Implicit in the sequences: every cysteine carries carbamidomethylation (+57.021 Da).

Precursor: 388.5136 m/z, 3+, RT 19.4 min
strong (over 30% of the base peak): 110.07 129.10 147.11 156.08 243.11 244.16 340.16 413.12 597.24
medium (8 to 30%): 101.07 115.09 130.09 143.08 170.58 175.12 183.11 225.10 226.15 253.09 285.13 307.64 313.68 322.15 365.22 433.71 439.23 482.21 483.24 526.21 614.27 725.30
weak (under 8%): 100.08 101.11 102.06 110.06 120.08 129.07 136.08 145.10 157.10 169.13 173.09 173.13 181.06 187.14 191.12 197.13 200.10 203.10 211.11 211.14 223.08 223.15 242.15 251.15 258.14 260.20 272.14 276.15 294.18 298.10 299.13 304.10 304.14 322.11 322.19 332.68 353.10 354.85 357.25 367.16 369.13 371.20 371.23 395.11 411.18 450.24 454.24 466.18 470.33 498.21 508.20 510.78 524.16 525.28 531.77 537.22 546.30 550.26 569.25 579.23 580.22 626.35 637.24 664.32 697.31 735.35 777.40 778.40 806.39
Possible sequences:
  DCHLAQVPSH, 0.99
Modified residues: only the fixed ones | Formula: C48H74N16O16S | Calculated monoisotopic mass: 1162.5189 Da | Mass error: +0.0 ppm | Matched intensity: 48% | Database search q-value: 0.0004 | Taxon: Homo sapiens | Peptide ends: one end was not made by the enzyme
Peak identities:
ion	m/z
imm(Q)	101.07
imm(H)	110.07
y1	156.08
internal-VP-CO	169.13
y3²⁺	170.58
internal-VP	197.13
internal-AQ	200.10
internal-HL-CO	223.15
y2-H2O	225.10
y2	243.11
internal-HL	251.15
internal-CH	298.10
b5²⁺	299.13
y3-H2O	322.15
internal-HLA	322.19
y3	340.16
b3-H2O	395.11
internal-CHL	411.18
b3	413.12
y4	439.23
a4	498.21
b4-H2O	508.20
b4	526.21
y5-NH3	550.26
a5	569.25
b5-H2O	579.23
b5	597.24
a6	697.31
b6	725.30

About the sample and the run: Organisms in this study: Homo sapiens and Mycobacterium tuberculosis H37Rv. The sample: material: exhaled breath condensate; extract: total protein, trypsin digest. Protein cleavage by trypsin. The experiment used Q Exactive HF-X as its mass spectrometer.